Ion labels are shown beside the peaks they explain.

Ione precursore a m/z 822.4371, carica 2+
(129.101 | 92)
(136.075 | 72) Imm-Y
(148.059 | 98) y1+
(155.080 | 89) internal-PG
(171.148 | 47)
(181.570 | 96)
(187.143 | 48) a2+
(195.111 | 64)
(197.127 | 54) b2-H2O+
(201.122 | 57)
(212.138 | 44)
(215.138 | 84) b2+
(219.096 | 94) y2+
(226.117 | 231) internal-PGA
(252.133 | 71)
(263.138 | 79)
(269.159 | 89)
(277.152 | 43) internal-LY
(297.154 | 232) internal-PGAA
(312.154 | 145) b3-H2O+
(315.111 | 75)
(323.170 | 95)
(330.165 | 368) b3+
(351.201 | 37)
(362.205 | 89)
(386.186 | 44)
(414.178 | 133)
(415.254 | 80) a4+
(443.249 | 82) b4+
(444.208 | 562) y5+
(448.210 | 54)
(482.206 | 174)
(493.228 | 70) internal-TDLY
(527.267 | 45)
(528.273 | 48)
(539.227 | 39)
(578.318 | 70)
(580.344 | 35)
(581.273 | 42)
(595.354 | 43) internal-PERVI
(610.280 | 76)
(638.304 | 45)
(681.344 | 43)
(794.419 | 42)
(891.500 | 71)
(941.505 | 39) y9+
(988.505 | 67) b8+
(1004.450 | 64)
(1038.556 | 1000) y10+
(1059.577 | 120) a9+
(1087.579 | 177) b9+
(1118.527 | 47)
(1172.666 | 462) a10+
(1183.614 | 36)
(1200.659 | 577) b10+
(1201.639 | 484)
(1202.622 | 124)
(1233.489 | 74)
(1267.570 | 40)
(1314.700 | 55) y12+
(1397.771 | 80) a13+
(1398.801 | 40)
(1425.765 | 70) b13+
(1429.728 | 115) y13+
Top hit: LTDLYPERVIPGAAE
Reliability: secure, 99%
Also possible: n/a
PTMs: none | Share of listed intensity explained: 65% | Cleavages seen: 10 of 14 | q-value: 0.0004 | Protein match: Septin-2 (SEPTIN2, Q15019) | Residues: 59-73 | Taxon: Homo sapiens | Cleavage: one end was not made by the enzyme

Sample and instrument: Sample: Homo sapiens. The digest was prepared with chymotrypsin. Instrument = Orbitrap Eclipse; fragmentation = HCD.